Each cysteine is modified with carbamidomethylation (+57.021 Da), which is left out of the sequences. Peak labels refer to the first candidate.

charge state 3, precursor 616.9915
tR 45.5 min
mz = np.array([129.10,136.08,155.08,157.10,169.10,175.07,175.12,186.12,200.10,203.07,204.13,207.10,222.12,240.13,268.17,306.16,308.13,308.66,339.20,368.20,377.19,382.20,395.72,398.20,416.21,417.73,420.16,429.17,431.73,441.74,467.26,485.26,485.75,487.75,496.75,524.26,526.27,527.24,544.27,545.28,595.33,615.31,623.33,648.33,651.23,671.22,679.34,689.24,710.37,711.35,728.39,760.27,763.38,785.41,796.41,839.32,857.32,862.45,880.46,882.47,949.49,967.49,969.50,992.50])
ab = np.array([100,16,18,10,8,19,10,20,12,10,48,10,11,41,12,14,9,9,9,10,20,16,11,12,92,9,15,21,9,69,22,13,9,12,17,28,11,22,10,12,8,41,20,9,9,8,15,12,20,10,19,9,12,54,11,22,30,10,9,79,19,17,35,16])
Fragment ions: 204.13: y2 | 416.21: y4 | 544.27: y5 | 615.31: y6 | 728.39: y7 | 785.41: y8 | 882.47: y9 | 441.74: y9 2+ | 969.50: y10 | 485.26: y10 2+ | 796.41: y16 2+ | 880.46: b8 | 967.49: b9 | 129.10: y1-H2O | 186.12: y2-H2O | 398.20: y4-H2O | 526.27: y5-H2O | 527.24: y5-NH3 | 711.35: y7-NH3 | 240.13: b2-H2O | 169.10: b3-H2O 2+ | 545.28: b5-H2O | 308.66: b6-H2O 2+ | 763.38: b7-H2O | 382.20: b7-H2O 2+ | 862.45: b8-H2O | 431.73: b8-H2O 2+ | 949.49: b9-H2O | 524.26: b10-NH3 2+ | 155.08: int. PG | 200.10: int. AQ | 268.17: int. PGL | 306.16: int. PAH | 339.20: int. PGLA | 377.19: int. PAHA | 467.26: int. PGLAQ
Proposed peptide: EKPAHAFVSPGLAQPDGK (secure, 99%)
Calculated monoisotopic mass: 1847.9530 Da
Precursor mass error: -0.2 ppm
Bonds covered: 9 of 17
From protein: Dipeptide ABC transporter (Dipeptide-binding lipoprotein) (BATR1942_04165, A0ABM5LVM4)
Position in protein: 335-352
Protein's organism: Bacillus atrophaeus
Stretches of unproven order: E1-K2, P3-V8, P15-D16, G17-K18
Further peaks fit a co-eluting peptide: DSFGKLTKDPADDDHTS/3 at m/z 616.95, with 203.07: b2 | 207.10: y2 | 648.33: b6 | 689.24: y6 | 760.27: y7 | 857.32: y8 | 992.50: b9

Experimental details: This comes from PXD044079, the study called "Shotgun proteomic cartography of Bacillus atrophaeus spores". organism=Bacillus atrophaeus ATCC 9372. The sample: strain: ATCC 9372; material: spores; extract: SDS-PAGE single band, trypsin digest. Digested with trypsin. Acquisition instrument: Q Exactive HF.